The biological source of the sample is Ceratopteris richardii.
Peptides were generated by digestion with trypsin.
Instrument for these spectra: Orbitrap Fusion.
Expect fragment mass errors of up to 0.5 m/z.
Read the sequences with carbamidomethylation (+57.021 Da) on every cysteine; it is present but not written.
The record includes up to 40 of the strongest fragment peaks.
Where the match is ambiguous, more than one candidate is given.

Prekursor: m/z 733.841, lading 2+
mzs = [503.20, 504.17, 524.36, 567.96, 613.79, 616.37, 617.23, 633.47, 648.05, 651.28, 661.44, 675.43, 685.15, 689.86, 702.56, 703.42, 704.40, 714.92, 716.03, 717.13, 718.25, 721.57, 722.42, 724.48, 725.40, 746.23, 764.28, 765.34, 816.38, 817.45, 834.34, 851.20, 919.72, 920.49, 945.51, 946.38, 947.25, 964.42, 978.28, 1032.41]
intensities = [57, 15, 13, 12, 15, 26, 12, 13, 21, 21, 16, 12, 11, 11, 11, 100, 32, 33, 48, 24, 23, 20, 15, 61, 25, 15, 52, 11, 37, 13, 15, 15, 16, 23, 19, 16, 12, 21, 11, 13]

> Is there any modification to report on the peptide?
Modifications to report: none.

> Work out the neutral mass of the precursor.
1465.667 Da. Working: subtract the proton mass 1.00728 from the m/z, then multiply by 2.

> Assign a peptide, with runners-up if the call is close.
GDFDSEISIEQAR
Confidence: 99%

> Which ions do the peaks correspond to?
y4 503.20, y5 616.37, y6 703.42, y7 816.38, y8 945.51, y9 1032.41, y11++ 648.05, b6 651.28, b7 764.28, b9 964.42, b7-H2O 746.23, prec-H2O++ 724.48, y5 iso1 617.23, y6 iso1 704.40, b7 iso1 765.34, y7 iso1 817.45